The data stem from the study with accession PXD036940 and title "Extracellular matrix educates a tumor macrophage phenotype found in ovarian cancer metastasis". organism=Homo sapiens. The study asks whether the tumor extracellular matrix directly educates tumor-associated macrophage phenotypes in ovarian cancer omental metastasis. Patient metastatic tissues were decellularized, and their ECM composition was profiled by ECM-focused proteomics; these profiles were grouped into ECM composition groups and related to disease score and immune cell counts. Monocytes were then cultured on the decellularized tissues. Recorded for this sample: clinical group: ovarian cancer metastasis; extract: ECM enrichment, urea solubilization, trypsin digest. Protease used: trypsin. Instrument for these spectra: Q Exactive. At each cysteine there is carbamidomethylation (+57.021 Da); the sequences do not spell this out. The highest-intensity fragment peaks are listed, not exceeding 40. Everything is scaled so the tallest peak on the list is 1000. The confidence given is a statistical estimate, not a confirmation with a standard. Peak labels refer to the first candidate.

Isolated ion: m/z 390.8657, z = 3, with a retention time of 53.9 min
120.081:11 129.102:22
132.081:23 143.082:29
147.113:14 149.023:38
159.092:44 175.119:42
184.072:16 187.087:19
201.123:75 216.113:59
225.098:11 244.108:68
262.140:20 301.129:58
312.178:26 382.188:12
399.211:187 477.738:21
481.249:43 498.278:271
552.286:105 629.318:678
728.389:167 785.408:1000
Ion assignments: 175.119 (y1); 312.178 (y2); 399.211 (y3); 498.278 (y4); 629.318 (y5); 728.389 (y6); 785.408 (y7); 143.082 (b2); 382.188 (y3-NH3); 481.249 (y4-NH3); 477.738 (y8-NH3 2+); 216.113 (internal GW-CO); 225.098 (internal SH); 244.108 (internal GW); 301.129 (internal GWG); 159.092 (imm(W))
Peptide: AAGWGVMVSHR
Match confidence: 99%
Mods: none
Precursor mass error: -1.0 ppm
Matched intensity: 89%
Cleavages seen: 8 of 10
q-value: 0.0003
Protein: Enolase 1 (ENO1, P00924)
Protein's organism: Saccharomyces cerevisiae
Order not shown by the fragments: G3-W4